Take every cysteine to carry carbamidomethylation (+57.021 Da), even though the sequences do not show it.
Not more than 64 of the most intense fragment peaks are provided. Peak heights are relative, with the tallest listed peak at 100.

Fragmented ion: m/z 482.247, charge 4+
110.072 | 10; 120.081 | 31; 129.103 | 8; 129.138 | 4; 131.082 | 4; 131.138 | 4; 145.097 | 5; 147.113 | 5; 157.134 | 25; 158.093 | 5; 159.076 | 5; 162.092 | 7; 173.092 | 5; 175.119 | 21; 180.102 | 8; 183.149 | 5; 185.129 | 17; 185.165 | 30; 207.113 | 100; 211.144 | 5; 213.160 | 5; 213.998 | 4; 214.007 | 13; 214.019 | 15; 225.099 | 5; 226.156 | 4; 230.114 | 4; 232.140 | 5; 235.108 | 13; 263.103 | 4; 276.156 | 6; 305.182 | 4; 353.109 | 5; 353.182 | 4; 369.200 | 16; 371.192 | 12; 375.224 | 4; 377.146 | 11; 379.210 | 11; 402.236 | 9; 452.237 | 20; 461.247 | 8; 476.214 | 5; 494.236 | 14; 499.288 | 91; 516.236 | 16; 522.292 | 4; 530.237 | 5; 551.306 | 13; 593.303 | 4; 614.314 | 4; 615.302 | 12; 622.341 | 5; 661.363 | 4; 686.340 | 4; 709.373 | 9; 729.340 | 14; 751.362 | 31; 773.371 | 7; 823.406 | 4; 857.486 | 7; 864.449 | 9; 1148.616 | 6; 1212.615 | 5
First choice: LATGFSHPLTQSAVM[Oxidation]GHR
Estimated confidence: fairly high
PTMs: oxidation on M15; Elemental formula: C83H132N26O25S; Explained intensity: 30%; Bond coverage: 8 of 17; Organism: Homo sapiens; Precursor neutral mass: 1924.959 Da; Stretches of unproven order: L1-A2, T3-H7, P8-Q11, G16-H17
What each peak is: y1 175.119, y3 369.200, y4 516.236, y5 615.302, y6 686.340, y7 773.371, y11 1212.615, b2 185.129, y1-NH3 158.093, y4-CH4SO 452.237, y5-CH4SO 551.306, y6-CH4SO 622.341, y7-CH4SO 709.373, y11-CH4SO 1148.616, a2 157.134, internal ATG 230.114, H immonium 110.072, F immonium 120.081

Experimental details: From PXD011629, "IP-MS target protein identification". Sample details: material: SDS-PAGE gel band of immunoprecipitate; treatment: immunoprecipitation with monoclonal antibody; extract: antibody pull-down, in-gel digest. For digestion, trypsin was used. Fragmented using HCD.